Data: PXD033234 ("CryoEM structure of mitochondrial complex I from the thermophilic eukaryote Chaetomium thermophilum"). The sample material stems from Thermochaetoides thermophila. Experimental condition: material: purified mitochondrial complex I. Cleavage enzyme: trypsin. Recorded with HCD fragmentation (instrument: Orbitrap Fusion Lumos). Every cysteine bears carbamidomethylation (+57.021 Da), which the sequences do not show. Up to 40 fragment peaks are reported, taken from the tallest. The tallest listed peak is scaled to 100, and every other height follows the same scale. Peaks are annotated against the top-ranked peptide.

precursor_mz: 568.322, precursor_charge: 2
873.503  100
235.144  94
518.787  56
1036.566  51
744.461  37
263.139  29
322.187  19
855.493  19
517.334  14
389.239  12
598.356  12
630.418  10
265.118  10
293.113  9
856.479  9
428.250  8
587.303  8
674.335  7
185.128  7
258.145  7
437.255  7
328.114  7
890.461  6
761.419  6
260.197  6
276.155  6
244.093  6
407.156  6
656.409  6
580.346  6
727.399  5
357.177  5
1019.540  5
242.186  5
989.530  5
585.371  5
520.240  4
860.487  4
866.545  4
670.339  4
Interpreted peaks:
m/z 276.16: y2
m/z 389.24: y3
m/z 517.33: y4
m/z 630.42: y5
m/z 744.46: y6
m/z 873.50: y7
m/z 437.26: y7(2+)
m/z 1036.57: y8
m/z 518.79: y8(2+)
m/z 263.14: b2
m/z 860.49: b7
m/z 989.53: b8
m/z 258.15: y2-H2O
m/z 855.49: y7-H2O
m/z 856.48: y7-NH3
m/z 428.25: y7-H2O(2+)
m/z 1019.54: y8-NH3
m/z 235.14: a2
m/z 242.19: internal LK
m/z 244.09: internal EN
m/z 265.12: internal YE-CO
m/z 293.11: internal YE
m/z 357.18: internal ENL
m/z 407.16: internal YEN
m/z 520.24: internal YENL
Peptide candidates:
1. VYENLKLEK (prob. 99%)
Elemental formula: C52H86N12O16 | Calculated monoisotopic mass: 1134.6285 Da | Bond coverage: 8 of 8 | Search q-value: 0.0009 | Protein match: NADH-ubiquinone oxidoreductase (CTHT_0010950, G0S0R3) | Location: 123-131 | Residues whose order the peaks leave open: none